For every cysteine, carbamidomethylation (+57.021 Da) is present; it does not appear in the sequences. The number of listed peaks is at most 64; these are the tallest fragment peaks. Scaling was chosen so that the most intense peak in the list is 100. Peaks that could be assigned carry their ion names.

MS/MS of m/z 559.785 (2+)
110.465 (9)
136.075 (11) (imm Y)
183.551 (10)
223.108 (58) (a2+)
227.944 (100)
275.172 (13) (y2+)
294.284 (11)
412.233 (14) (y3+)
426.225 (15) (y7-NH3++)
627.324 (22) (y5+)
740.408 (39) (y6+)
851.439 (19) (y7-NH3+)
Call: SYQLSQHQK
Est. probability: 99%
Modified residues: none; Elemental formula: C48H75N15O16; Backbone bonds with an ion: 4 of 8; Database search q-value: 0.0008; Precursor neutral mass: 1117.555 Da; Stretches of unproven order: S1-Q3, S5-Q6, Q8-K9

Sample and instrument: Organisms in this study: Mus musculus and Heterocephalus glaber. Peptides were produced with trypsin as the protease. Recorded with HCD fragmentation (instrument: Orbitrap Exploris 480).